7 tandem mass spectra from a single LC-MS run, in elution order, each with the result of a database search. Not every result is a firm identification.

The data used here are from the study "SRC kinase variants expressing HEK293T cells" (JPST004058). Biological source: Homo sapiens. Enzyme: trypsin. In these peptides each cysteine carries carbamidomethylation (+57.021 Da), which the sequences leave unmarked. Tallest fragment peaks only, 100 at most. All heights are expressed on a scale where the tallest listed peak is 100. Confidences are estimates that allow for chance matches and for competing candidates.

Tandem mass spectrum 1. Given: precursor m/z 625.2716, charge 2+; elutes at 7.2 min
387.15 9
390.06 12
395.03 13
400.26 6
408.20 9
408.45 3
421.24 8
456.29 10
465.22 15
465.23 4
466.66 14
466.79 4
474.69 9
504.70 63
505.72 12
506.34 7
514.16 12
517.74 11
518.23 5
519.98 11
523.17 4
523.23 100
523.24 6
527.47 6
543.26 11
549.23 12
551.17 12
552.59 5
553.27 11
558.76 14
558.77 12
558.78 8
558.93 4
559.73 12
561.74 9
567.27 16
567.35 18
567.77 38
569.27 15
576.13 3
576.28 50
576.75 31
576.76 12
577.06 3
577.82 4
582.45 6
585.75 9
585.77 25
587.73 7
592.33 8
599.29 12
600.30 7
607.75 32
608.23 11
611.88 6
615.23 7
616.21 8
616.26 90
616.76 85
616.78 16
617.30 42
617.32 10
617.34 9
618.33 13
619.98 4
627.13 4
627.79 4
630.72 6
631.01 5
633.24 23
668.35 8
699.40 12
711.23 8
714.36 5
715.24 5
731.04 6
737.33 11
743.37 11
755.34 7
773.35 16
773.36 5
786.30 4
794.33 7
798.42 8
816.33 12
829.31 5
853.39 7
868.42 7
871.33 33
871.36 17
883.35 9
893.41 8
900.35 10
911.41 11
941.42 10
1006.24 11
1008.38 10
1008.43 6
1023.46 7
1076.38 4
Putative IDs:
1. QLHSS[Phospho]PGNSSR	55%
2. QLHS[Phospho]SPGNSSR	35%
These differ only in where the modification sits.
What each peak is for the leading candidate:
* 504.70 = y9^2+
* 576.28 = parent-H3PO4^2+
* 599.29 = y6-H2O
* 615.23 = b5-H2O
* 616.21 = b5-NH3
* 616.26 = parent-H2O^2+
* 616.76 = parent-NH3^2+
* 617.30 = y6
* 633.24 = b5
* 773.36 = y8-H3PO4
* 871.33 = y8
* 883.35 = b8-H2O

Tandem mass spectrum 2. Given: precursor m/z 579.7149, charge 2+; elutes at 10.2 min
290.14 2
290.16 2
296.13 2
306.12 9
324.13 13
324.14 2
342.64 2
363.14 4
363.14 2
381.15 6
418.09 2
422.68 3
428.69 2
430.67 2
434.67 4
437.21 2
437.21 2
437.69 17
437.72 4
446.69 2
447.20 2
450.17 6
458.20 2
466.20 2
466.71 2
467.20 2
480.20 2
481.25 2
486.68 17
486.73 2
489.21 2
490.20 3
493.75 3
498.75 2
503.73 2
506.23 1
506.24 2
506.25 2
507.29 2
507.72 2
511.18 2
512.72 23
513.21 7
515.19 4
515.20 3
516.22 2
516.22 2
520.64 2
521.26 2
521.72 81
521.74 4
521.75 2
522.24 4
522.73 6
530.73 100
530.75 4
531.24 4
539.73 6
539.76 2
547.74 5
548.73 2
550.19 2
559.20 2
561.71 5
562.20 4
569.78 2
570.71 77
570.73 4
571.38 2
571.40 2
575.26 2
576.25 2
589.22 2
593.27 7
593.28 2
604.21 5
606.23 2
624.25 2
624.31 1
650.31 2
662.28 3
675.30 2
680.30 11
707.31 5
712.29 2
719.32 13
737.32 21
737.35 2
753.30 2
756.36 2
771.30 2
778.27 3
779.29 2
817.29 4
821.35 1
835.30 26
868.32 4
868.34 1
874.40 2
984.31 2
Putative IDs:
1. EGHGSSS[Phospho]FDR	95%
Modified residues: phosphorylation on S7
Explained intensity: 53%
What each peak is:
* 290.14 = y2
* 296.13 = a3
* 306.12 = b3-H2O
* 324.13 = b3
* 363.14 = b4-H2O
* 381.15 = b4
* 437.21 = y3
* 437.69 = y8-H3PO4^2+
* 450.17 = b5-H2O
* 466.20 = y9-H3PO4^2+
* 466.71 = y9-H3PO4^2+ M+1
* 467.20 = y9-H3PO4^2+ M+2
* 486.68 = y8^2+
* 506.24 = y4-H3PO4
* 515.20 = y9^2+
* 530.73 = parent-H3PO4^2+
* 570.71 = parent-H2O^2+
* 593.27 = y5-H3PO4
* 604.21 = y4
* 680.30 = y6-H3PO4
* 737.32 = y7-H3PO4
* 771.30 = b8-H3PO4
* 778.27 = y6
* 817.29 = y7-H2O
* 835.30 = y7
* 984.31 = b9

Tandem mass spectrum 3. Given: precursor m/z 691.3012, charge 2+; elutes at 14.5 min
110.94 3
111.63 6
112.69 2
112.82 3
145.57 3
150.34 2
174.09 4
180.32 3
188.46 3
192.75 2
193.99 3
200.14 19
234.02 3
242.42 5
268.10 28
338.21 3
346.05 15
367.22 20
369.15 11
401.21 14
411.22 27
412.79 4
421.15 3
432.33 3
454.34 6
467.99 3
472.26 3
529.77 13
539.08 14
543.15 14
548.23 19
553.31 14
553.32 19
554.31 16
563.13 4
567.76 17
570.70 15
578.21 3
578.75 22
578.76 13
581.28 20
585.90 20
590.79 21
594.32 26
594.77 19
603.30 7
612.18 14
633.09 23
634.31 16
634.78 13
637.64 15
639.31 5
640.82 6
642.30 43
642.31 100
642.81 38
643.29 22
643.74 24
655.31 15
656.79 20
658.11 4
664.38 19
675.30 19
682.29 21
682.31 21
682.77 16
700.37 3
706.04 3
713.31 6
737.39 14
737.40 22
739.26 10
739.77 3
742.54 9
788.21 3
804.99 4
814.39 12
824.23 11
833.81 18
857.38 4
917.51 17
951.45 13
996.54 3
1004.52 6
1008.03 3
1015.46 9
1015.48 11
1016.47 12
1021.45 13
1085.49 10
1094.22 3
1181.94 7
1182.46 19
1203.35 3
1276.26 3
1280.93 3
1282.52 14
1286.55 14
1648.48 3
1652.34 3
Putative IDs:
1. AKS[Phospho]PT[Phospho]PSPSPPR	90%
Modified residues: phosphorylation on S3 and phosphorylation on T5
Explained intensity: 16%
What each peak is:
* 200.14 = b2
* 553.31 = y5
* 642.31 = parent-H3PO4^2+
* 682.29 = parent-H2O^2+
* 737.39 = y7
* 1015.46 = y9
* 1182.46 = y10

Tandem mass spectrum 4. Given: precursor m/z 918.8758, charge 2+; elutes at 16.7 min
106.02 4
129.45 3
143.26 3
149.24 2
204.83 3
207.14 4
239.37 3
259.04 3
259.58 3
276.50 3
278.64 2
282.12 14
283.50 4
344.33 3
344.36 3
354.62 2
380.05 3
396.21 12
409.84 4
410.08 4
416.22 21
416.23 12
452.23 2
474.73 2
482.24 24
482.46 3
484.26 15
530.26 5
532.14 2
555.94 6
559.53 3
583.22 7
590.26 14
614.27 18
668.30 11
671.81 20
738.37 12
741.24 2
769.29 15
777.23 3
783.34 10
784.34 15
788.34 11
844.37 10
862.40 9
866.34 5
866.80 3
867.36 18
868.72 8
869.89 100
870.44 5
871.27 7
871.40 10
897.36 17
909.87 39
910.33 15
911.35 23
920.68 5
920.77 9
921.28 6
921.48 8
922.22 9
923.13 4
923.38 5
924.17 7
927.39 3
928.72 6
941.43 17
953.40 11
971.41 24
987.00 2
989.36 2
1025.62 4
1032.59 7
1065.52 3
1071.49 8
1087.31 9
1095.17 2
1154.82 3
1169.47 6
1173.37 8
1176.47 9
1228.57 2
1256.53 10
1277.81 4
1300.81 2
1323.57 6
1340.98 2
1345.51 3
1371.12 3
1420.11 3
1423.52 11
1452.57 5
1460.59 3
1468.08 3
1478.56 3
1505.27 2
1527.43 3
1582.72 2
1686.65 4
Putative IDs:
1. HGSLSADDSTPDAS[Phospho]PGSR	90%
Modified residues: phosphorylation on S14
Explained intensity: 34%
What each peak is:
* 282.12 = b3
* 416.23 = y4
* 482.24 = b5
* 583.22 = y5
* 668.30 = b7
* 769.29 = y7
* 783.34 = b8
* 866.34 = y8
* 869.89 = parent-H3PO4^2+
* 909.87 = parent-H2O^2+
* 953.40 = b10-H2O
* 971.41 = b10
* 1169.47 = y11
* 1323.57 = b14-H3PO4

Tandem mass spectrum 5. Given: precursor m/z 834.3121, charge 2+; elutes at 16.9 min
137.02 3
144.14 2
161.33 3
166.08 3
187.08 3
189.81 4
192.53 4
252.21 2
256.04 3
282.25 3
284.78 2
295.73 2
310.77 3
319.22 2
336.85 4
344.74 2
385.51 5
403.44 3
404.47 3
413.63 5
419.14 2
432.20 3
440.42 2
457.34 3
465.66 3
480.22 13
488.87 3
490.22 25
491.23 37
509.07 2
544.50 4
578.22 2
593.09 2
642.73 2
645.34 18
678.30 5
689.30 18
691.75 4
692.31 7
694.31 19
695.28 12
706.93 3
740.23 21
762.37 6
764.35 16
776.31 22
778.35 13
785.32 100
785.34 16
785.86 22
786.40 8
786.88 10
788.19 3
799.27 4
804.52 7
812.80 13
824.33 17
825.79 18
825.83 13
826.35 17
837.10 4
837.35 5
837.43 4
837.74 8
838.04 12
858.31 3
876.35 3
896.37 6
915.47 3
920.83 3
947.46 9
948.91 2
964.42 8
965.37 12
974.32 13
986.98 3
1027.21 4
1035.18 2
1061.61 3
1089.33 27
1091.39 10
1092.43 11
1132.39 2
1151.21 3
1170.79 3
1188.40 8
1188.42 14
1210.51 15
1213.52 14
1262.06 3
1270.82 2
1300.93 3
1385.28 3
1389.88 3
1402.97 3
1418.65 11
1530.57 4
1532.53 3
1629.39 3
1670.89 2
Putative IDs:
1. HNDIVDSDS[Phospho]DAEDR	85%
Modified residues: phosphorylation on S9
Explained intensity: 30%
What each peak is:
* 480.22 = b4
* 490.22 = y4
* 642.73 = y11-NH3^2+
* 694.31 = b6
* 785.32 = parent-H3PO4^2+
* 825.79 = parent-NH3^2+
* 896.37 = b8
* 965.37 = b9-H3PO4
* 974.32 = y8
* 1089.33 = y9
* 1188.40 = y10
* 1530.57 = y13

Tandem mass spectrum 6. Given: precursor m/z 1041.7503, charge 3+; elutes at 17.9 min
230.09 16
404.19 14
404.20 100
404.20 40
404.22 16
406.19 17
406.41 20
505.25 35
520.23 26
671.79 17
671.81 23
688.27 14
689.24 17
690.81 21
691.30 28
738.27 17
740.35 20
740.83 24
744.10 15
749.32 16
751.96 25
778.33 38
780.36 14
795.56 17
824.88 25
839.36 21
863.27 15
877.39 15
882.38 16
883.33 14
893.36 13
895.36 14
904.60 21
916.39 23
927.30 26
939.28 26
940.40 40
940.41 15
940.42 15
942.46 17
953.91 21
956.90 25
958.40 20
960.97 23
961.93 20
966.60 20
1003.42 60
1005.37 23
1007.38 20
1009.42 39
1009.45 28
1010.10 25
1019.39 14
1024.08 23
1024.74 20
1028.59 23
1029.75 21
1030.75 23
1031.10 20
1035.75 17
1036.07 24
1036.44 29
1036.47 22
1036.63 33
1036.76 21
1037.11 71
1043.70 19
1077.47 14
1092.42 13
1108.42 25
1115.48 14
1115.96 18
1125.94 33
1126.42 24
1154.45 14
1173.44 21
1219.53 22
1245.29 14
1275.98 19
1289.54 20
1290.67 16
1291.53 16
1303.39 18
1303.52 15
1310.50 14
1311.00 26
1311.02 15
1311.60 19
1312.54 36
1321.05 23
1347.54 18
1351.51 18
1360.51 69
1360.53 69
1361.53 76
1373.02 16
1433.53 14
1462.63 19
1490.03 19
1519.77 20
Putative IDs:
1. HSSNSSSGPVSSSSATQS[Phospho]SSSDVDSDATPCK	15%
2. HSSNSSSGPVSSSSATQSS[Phospho]SSDVDSDATPCK	15%
3. HSSNSSSGPVS[Phospho]SSSATQSSSSDVDSDATPCK	10%
4. HSSNSSSGPVSSSSATQSSS[Phospho]SDVDSDATPCK	10%
These differ only in where the modification sits.
What each peak is for the leading candidate:
* 404.20 = y3
* 505.25 = y4
* 671.79 = b15-NH3^2+
* 691.30 = y6
* 778.33 = y7
* 893.36 = y8
* 916.39 = b20-H3PO4^2+
* 940.41 = b10
* 1005.37 = y19^2+
* 1009.42 = b11-H2O
* 1035.75 = parent-H2O^3+
* 1036.07 = parent-NH3^3+
* 1092.42 = y21^2+
* 1115.96 = b23^2+
* 1173.44 = b24^2+
* 1351.51 = y13-NH3
* 1360.53 = b28^2+

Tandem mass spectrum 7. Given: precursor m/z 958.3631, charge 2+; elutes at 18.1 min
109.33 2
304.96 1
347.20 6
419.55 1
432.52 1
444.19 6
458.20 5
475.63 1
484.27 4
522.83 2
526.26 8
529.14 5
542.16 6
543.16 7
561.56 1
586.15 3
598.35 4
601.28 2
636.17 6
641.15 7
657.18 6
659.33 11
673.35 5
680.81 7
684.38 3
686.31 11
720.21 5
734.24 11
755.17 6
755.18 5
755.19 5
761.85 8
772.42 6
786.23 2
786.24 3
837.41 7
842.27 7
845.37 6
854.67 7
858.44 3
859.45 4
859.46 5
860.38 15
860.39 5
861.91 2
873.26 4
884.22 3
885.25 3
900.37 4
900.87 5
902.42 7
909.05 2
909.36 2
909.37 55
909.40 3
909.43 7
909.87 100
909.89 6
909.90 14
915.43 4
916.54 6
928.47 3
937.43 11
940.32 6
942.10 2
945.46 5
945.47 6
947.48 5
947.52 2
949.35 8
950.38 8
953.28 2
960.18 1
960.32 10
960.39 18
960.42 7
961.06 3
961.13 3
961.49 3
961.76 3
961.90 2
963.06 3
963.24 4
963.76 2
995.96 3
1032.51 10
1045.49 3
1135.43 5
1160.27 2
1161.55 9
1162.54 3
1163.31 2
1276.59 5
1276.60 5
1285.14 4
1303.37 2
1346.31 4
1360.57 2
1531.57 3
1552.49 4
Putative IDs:
1. AGY[Phospho]S[Phospho]TDESSSSSLHATR	40%
2. AGY[Phospho]ST[Phospho]DESSSSSLHATR	30%
3. AGYS[Phospho]T[Phospho]DESSSSSLHATR	25%
These differ only in where the modification sits.
What each peak is for the leading candidate:
* 347.20 = y3
* 484.27 = y4
* 542.16 = b5-H3PO4
* 680.81 = y13-NH3^2+
* 684.38 = y6
* 755.17 = b6
* 786.24 = b7-H3PO4
* 858.44 = y8
* 873.26 = b8-H3PO4
* 884.22 = b7
* 909.37 = parent-H3PO4^2+
* 909.87 = parent-H3PO4^2+ M+1
* 945.47 = y9
* 949.35 = parent-H2O^2+
* 1032.51 = y10
* 1161.55 = y11
* 1276.59 = y12